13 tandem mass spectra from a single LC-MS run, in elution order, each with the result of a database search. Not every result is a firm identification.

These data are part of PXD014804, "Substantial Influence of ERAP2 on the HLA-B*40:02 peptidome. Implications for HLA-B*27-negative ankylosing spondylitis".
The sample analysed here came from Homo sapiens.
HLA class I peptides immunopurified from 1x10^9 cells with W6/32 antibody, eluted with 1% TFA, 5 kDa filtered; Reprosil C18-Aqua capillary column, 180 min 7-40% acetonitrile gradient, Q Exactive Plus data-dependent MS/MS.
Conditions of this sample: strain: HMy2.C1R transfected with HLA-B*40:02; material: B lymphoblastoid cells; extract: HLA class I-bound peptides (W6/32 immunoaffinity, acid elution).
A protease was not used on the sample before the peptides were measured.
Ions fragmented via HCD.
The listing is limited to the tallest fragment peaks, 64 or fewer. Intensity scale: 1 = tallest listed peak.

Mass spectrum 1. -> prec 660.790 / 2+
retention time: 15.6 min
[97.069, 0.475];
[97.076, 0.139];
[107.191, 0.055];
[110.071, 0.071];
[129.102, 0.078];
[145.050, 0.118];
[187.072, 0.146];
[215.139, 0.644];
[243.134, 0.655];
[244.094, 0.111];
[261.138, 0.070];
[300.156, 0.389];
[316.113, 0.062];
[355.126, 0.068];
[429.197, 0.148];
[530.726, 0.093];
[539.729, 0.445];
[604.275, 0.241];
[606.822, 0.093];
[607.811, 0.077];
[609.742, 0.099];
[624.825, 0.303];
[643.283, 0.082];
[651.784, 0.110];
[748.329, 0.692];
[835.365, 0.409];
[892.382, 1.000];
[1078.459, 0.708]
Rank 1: LEGEGSSGGGGRGGGS
ID confidence: fairly confident
Mods: none
Explained intensity: 78%
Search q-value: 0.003
Species: Homo sapiens
Fragment ions:
187.072,internal EG
215.139,a2
243.134,b2
244.094,internal GEG
300.156,b3
316.113,internal EGE
429.197,b4
530.726,y14-H2O++
539.729,y14++
604.275,y8
643.283,y9-H2O
651.784,p-H2O++
748.329,y10
835.365,y11
892.382,y12
1078.459,y14

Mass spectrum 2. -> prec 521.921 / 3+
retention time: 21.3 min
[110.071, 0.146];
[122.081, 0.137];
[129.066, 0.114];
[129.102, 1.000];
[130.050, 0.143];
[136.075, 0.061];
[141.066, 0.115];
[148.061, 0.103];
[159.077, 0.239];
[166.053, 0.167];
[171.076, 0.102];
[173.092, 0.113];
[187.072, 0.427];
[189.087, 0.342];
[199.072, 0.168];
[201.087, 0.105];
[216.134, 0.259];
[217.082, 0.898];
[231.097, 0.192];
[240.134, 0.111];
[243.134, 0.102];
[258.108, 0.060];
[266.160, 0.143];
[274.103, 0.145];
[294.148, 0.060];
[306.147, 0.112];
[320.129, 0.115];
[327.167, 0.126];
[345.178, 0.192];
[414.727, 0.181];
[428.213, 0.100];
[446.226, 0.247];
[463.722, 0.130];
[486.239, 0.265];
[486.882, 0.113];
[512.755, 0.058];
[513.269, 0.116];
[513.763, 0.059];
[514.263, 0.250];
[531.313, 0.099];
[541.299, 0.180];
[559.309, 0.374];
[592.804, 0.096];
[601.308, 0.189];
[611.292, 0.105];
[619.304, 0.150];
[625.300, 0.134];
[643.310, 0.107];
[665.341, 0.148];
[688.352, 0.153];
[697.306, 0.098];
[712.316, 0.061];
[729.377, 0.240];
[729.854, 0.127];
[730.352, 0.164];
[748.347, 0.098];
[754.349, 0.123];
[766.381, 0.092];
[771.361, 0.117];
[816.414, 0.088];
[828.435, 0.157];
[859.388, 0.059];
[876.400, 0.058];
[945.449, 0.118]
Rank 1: SKETIEQEKQAGES
ID confidence: confident
Mods: none
Explained intensity: 40%
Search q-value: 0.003
Species: Homo sapiens
Fragment ions:
173.092,b3++
216.134,b2
217.082,y2-H2O
258.108,internal AGE
274.103,y3-H2O
327.167,b3-H2O
345.178,b3
428.213,b4-H2O
446.226,b4
514.263,internal QEKQ
531.313,a5
541.299,b5-H2O
559.309,b5
601.308,b10++
619.304,y6
665.341,b12++
688.352,b6
729.854,b13++
730.352,y13-NH3++
748.347,y7
816.414,b7
859.388,y8-NH3
876.400,y8
945.449,b8

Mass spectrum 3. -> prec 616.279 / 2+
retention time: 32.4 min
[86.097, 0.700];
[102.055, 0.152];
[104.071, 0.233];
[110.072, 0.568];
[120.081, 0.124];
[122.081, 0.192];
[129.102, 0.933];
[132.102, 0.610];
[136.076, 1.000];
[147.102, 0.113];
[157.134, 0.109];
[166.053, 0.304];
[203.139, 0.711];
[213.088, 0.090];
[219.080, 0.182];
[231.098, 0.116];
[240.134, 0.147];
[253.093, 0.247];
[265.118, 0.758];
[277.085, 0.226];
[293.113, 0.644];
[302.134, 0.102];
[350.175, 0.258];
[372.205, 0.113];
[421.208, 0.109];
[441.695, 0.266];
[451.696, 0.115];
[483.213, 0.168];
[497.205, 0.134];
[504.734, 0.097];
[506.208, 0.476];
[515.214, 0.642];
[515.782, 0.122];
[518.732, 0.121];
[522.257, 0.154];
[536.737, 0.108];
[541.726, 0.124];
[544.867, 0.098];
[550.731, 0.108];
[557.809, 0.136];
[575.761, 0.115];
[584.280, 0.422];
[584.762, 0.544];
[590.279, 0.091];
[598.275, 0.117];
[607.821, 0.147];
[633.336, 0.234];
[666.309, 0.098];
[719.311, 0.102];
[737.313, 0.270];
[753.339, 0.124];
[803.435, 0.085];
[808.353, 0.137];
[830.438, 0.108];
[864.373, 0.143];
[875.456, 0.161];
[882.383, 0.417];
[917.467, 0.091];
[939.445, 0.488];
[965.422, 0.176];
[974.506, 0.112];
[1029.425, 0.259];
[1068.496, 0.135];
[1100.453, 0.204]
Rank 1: YEKTSGSEM(+15.99)AL
ID confidence: confident
Mods: oxidation on M9
Explained intensity: 58%
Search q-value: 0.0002
Fragment ions:
86.097,Imm-L/I
102.055,Imm-E
132.102,y1
136.076,Imm-Y
203.139,y2
219.080,internal M(+15.99)A
265.118,a2
277.085,internal EM(+15.99)
293.113,b2
350.175,y3
421.208,b3
441.695,b8++
506.208,b9-H2O++
515.214,b9++
522.257,b4
541.726,b10-H2O++
550.731,b10++
584.280,p-CH4SO++
666.309,b6
753.339,b7
864.373,b8-H2O
882.383,b8
939.445,y9
965.422,b9-CH4SO
1029.425,b9
1068.496,y10
1100.453,b10

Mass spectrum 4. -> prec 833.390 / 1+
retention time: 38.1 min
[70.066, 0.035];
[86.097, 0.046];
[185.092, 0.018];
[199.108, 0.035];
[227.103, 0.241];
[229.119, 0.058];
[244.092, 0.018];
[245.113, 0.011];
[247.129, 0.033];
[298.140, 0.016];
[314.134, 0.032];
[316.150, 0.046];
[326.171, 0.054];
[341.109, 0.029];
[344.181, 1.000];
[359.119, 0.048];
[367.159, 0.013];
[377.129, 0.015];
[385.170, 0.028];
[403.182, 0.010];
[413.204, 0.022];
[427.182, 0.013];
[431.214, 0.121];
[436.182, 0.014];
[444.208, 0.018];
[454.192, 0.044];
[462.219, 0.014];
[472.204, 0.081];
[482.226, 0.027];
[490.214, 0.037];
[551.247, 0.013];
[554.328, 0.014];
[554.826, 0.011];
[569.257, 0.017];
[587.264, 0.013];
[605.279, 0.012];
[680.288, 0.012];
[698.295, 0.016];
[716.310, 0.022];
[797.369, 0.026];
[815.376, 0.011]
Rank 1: IDSSSPEV
ID confidence: leaning
Other possibilities: DISSSPEV (doubtful)
Fragment ions under the best match:
70.066,Imm-P
86.097,Imm-L/I
185.092,internal SP
199.108,internal PE-CO
227.103,internal PE
229.119,b2
247.129,y2
314.134,internal SPE
316.150,b3
326.171,y3-H2O
344.181,y3
377.129,internal DSSS
385.170,b4-H2O
403.182,b4
413.204,y4-H2O
431.214,y4
462.219,a5
472.204,b5-H2O
490.214,b5
569.257,b6-H2O
587.264,b6
605.279,y6
698.295,b7-H2O
716.310,b7
815.376,p-H2O

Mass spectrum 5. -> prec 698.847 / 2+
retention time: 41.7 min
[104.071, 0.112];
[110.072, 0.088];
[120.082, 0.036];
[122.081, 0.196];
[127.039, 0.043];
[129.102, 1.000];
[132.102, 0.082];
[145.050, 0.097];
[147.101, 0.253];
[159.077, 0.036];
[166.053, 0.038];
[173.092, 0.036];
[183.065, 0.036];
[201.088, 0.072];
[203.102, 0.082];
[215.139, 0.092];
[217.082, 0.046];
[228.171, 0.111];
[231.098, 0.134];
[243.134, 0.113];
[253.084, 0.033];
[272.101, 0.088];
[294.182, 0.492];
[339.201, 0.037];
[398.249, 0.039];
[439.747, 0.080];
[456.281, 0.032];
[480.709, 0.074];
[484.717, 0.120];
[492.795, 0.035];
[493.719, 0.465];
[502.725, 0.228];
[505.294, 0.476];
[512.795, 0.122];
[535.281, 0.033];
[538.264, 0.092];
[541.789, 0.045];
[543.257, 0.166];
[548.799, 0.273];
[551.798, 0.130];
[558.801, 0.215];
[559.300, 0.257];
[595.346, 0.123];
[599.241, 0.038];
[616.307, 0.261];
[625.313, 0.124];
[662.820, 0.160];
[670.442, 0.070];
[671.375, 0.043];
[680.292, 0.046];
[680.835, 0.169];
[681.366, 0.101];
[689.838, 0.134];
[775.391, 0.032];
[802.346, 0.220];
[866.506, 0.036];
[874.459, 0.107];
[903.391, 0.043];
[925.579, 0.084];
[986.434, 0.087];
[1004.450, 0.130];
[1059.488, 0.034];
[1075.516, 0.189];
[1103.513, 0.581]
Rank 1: REYHTDTTVKF
ID confidence: confident
Mods: none
Explained intensity: 36%
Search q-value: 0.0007
Species: Homo sapiens
Fragment ions:
110.072,Imm-H
120.082,Imm-F
294.182,y2
493.719,b8-H2O++
502.725,b8++
543.257,b9-H2O++
595.346,y5
616.307,b10++
689.838,p-H2O++
802.346,b6
903.391,b7
986.434,b8-H2O
1004.450,b8
1075.516,a9
1103.513,b9

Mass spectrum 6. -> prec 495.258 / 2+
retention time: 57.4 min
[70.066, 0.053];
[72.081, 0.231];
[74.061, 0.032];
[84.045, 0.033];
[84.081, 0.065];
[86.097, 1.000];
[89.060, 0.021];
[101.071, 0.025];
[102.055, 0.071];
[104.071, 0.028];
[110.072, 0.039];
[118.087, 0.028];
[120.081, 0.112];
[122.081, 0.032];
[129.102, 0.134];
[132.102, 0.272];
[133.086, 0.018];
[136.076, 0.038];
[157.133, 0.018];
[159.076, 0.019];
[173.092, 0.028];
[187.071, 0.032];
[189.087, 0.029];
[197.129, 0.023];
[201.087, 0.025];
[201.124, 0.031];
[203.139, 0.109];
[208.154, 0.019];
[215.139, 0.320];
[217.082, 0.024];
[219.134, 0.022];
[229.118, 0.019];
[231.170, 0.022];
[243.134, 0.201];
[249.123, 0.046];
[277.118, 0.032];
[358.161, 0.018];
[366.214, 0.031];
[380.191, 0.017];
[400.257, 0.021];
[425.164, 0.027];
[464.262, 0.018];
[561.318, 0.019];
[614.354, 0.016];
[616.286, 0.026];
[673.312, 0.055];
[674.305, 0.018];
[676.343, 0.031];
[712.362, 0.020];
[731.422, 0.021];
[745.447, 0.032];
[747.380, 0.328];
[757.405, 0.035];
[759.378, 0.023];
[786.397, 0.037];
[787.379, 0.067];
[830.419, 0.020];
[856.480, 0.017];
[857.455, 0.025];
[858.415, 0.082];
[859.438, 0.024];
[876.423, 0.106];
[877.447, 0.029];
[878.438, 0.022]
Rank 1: LEADRMAAL
ID confidence: confident
Mods: none
Explained intensity: 63%
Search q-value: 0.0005
Species: Homo sapiens
Fragment ions:
84.045,Imm-E-H2O
86.097,Imm-L/I
102.055,Imm-E
132.102,y1
159.076,internal AD-CO
173.092,internal EA-CO
187.071,internal AD
201.087,internal EA
203.139,y2
215.139,a2
243.134,b2
561.318,y5
676.343,y6
747.380,y7
759.378,a7
787.379,b7
830.419,a8
858.415,b8
876.423,y8

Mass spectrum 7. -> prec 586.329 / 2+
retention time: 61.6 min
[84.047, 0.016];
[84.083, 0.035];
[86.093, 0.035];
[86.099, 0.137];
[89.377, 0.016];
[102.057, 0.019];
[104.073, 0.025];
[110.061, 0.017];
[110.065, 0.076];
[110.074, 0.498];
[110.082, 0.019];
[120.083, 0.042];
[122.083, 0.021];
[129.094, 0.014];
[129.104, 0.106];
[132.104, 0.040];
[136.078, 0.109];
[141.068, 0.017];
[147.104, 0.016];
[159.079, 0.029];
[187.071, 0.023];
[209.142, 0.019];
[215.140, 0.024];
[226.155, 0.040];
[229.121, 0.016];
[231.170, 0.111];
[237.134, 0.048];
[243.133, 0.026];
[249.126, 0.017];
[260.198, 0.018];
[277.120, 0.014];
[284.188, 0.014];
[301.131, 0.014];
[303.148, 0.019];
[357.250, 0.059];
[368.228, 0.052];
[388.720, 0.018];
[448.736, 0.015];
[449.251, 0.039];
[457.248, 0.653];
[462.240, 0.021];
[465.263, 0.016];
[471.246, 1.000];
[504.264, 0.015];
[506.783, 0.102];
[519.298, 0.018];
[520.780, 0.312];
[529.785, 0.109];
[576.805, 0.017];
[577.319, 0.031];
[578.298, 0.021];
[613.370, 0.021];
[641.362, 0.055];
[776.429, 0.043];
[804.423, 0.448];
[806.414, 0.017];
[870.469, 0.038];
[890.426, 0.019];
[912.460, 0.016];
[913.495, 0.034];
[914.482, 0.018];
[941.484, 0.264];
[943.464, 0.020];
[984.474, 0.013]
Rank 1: LERELYHVI
ID confidence: confident
Mods: none
Explained intensity: 63%
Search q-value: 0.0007
Species: Homo sapiens
Fragment ions:
110.074,Imm-H
132.104,y1
136.078,Imm-Y
215.140,a2
231.170,y2
237.134,internal HV
243.133,b2
301.131,internal YH
368.228,y3
462.240,b7-H2O++
465.263,y7++
471.246,b7++
520.780,b8++
529.785,y8++
577.319,p-H2O++
613.370,a5
641.362,b5
776.429,a6
804.423,b6
913.495,a7
941.484,b7

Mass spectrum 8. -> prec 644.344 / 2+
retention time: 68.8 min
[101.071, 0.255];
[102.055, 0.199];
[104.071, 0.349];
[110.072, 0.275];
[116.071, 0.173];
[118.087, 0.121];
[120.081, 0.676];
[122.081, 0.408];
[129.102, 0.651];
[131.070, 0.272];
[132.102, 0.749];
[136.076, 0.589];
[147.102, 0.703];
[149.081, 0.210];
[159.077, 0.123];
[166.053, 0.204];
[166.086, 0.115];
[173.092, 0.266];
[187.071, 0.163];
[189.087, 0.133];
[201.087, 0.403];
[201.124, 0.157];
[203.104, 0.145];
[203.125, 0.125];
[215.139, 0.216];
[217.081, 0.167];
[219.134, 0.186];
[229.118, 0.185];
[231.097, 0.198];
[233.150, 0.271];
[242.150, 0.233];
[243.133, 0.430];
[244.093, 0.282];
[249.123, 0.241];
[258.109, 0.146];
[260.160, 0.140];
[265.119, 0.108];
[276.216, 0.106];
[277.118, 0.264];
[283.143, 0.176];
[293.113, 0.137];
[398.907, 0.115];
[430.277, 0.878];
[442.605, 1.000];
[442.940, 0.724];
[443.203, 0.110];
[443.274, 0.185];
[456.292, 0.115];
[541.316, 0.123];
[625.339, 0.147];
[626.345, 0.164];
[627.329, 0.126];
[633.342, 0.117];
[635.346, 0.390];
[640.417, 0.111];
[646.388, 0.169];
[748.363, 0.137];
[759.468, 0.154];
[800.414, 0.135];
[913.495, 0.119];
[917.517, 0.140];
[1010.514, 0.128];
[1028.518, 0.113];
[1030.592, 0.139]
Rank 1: TEKQLEAIDQL
ID confidence: confident
Mods: none
Explained intensity: 17%
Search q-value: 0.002
Species: Homo sapiens
Fragment ions:
101.071,Imm-Q
102.055,Imm-E
132.102,y1
203.104,a2
231.097,b2
242.150,y2-H2O
243.133,y2-NH3
260.160,y2
800.414,b7
913.495,b8
1010.514,b9-H2O
1028.518,b9

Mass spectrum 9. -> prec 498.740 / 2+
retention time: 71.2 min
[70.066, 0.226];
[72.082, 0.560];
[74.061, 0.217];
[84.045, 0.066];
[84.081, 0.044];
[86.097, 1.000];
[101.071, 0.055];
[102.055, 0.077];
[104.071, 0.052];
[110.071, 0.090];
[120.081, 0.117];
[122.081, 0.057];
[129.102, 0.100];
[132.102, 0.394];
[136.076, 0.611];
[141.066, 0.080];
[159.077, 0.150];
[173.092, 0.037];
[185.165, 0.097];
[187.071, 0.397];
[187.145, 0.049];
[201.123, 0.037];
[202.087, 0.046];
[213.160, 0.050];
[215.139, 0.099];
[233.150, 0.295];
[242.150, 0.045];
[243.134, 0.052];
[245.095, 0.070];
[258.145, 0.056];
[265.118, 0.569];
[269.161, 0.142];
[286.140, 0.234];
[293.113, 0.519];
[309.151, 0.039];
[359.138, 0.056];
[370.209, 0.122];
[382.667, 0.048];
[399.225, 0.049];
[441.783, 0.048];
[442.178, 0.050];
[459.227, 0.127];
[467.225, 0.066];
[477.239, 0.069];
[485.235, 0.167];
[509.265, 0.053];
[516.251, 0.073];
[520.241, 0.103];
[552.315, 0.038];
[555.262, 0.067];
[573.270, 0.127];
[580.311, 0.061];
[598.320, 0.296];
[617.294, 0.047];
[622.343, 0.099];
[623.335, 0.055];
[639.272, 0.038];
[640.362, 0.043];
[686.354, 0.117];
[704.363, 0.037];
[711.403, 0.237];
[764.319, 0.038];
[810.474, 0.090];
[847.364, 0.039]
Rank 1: YELGGPM(+15.99)TL
ID confidence: confident
Mods: oxidation on M7
Explained intensity: 55%
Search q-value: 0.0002
Species: Homo sapiens
Fragment ions:
70.066,Imm-P
74.061,Imm-T
84.045,Imm-E-H2O
86.097,Imm-L/I
102.055,Imm-E
132.102,y1
136.076,Imm-Y
215.139,y2-H2O
233.150,y2
243.134,internal EL
245.095,internal PM(+15.99)
265.118,a2
293.113,b2
359.138,internal GGPM(+15.99)
459.227,y4-H2O
477.239,y4
516.251,y5-H2O
520.241,b5
573.270,y6-H2O
617.294,b6
640.362,y7-CH4SO
686.354,y7-H2O
704.363,y7
847.364,b8-H2O

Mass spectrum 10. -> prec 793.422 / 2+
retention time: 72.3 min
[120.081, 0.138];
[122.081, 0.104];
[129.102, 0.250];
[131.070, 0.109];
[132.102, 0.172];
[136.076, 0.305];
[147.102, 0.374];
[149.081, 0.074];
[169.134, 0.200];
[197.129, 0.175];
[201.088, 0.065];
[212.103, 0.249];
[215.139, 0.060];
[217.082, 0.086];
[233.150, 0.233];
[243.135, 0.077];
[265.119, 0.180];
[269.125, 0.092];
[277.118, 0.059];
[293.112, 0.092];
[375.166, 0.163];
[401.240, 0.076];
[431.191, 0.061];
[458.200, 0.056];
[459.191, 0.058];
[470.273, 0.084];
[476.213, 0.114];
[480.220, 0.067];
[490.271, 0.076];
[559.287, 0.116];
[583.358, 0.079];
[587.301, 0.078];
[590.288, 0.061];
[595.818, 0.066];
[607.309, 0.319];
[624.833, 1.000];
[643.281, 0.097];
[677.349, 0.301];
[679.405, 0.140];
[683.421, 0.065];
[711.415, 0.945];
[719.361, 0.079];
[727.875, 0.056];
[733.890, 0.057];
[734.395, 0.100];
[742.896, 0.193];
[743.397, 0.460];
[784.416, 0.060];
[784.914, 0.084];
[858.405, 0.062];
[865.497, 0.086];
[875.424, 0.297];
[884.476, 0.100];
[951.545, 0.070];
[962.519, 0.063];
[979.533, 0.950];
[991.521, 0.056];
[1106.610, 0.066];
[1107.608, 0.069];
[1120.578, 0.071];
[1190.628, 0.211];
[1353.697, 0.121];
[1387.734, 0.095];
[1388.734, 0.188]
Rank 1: AELRIQPGNPNYTL
ID confidence: confident
Mods: none
Explained intensity: 56%
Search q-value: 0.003
Species: Homo sapiens
Fragment ions:
132.102,y1
136.076,Imm-Y
201.088,b2
212.103,internal NP
215.139,y2-H2O
233.150,y2
243.135,internal EL
265.119,internal YT
269.125,internal PGN
375.166,internal PNY
470.273,b4
476.213,internal PNYT
480.220,internal PGNPN
490.271,b9++
583.358,b5
587.301,b11-NH3++
590.288,y5-NH3
595.818,b11++
607.309,y5
643.281,internal PGNPNY
677.349,b12++
683.421,a6
711.415,b6
719.361,b13-NH3++
727.875,b13++
784.416,p-H2O++
784.914,p-NH3++
858.405,y8-NH3
865.497,b8
875.424,y8
951.545,a9
979.533,b9
1190.628,b11
1353.697,b12

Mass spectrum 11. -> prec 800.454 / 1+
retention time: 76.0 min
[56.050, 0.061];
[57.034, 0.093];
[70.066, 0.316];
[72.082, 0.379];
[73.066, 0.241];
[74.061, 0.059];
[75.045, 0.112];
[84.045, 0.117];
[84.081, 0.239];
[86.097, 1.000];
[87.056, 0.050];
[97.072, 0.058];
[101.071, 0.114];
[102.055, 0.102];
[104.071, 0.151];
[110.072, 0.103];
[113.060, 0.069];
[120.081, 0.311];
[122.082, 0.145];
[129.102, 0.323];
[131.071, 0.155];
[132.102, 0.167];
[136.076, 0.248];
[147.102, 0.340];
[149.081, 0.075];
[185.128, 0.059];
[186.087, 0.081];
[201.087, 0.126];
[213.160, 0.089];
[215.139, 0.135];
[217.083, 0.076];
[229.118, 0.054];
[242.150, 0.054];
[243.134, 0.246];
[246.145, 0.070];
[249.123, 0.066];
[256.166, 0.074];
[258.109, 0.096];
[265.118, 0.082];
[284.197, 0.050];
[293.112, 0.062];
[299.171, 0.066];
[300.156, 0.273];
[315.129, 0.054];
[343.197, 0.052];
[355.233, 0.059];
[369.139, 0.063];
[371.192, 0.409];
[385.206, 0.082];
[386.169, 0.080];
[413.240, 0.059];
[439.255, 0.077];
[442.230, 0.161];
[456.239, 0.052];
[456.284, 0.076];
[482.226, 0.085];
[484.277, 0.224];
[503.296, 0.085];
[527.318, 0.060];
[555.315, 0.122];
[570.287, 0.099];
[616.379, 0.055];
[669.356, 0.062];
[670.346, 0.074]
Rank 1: AEVALANL
ID confidence: fairly confident
Mods: none
Explained intensity: 41%
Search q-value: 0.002
Fragment ions:
72.082,Imm-V
84.045,Imm-E-H2O
86.097,Imm-L/I
87.056,Imm-N
102.055,Imm-E
132.102,y1
201.087,b2
246.145,y2
256.166,internal ALA
284.197,internal VAL
299.171,y3-H2O
300.156,b3
343.197,a4
355.233,internal VALA
371.192,b4
413.240,y4-NH3
456.284,a5
484.277,b5
527.318,a6
555.315,b6
669.356,b7

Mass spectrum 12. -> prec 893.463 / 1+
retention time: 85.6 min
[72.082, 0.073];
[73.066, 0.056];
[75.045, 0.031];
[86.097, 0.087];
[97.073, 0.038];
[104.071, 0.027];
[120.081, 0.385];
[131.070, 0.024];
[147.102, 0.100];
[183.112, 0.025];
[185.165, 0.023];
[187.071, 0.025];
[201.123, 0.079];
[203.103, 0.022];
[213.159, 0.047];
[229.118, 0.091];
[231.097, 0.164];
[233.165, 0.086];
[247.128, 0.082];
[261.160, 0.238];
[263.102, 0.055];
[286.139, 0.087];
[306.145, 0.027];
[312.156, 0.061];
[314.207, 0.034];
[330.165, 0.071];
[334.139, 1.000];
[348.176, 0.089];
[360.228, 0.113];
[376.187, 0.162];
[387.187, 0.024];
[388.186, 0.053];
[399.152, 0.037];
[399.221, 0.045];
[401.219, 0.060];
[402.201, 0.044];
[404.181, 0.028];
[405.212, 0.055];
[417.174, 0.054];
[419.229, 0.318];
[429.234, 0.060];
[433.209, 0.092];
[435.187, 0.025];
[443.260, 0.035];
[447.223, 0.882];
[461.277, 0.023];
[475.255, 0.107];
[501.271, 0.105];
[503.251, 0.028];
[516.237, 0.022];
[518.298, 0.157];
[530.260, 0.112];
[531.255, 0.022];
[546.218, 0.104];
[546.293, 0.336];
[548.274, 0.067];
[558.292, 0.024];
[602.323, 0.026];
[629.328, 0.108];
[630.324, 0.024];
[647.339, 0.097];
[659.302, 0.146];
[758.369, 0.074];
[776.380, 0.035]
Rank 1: ADFLVTEV
ID confidence: fairly confident
Mods: none
Explained intensity: 76%
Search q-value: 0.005
Species: Homo sapiens
Fragment ions:
72.082,Imm-V
86.097,Imm-L/I
120.081,Imm-F
183.112,internal VT-H2O
185.165,internal LV-CO
187.071,b2
201.123,internal VT
203.103,internal TE-CO
213.159,internal LV
229.118,y2-H2O
231.097,internal TE
233.165,internal FL-CO
247.128,y2
261.160,internal FL
263.102,internal DF
306.145,a3
314.207,internal LVT
330.165,y3-H2O
334.139,b3
348.176,y3
360.228,internal FLV
376.187,internal DFL
419.229,a4
429.234,y4-H2O
447.223,b4
461.277,internal FLVT
475.255,internal DFLV
518.298,a5
546.293,b5
629.328,b6-H2O
647.339,b6
758.369,b7-H2O
776.380,b7

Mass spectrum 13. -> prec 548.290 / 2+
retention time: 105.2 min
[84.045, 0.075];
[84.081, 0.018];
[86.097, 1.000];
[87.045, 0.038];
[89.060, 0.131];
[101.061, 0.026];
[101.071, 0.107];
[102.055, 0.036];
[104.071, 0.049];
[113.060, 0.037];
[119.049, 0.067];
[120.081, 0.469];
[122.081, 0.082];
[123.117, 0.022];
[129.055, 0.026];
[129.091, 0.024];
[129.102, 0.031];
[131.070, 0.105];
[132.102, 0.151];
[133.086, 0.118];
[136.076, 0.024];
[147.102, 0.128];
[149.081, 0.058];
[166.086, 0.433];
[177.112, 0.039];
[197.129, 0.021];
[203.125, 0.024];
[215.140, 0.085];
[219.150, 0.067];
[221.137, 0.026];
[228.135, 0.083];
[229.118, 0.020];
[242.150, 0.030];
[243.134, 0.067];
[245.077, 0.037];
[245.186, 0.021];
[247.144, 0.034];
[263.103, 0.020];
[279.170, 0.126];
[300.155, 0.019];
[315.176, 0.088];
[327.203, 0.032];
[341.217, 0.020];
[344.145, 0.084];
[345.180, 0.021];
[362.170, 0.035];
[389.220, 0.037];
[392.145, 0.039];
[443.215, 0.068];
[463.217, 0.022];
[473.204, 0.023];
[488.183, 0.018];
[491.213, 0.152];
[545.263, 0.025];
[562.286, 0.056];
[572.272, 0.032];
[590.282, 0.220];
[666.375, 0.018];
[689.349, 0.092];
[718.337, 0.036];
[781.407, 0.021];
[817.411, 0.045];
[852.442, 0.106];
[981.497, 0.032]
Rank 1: VFDEVVQIF
ID confidence: confident
Mods: none
Explained intensity: 66%
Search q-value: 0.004
Species: Homo sapiens
Fragment ions:
84.045,Imm-E-H2O
86.097,Imm-L/I
101.071,Imm-Q
102.055,Imm-E
120.081,Imm-F
166.086,y1
219.150,a2
228.135,internal VQ
229.118,internal EV
242.150,internal QI
245.077,internal DE
247.144,b2
263.103,internal FD
279.170,y2
327.203,internal VVQ
341.217,internal VQI
344.145,internal DEV
362.170,b3
389.220,y3-H2O
392.145,internal FDE
443.215,internal DEVV
463.217,a4
473.204,b4-H2O
491.213,b4
562.286,a5
572.272,b5-H2O
590.282,b5
689.349,b6
817.411,b7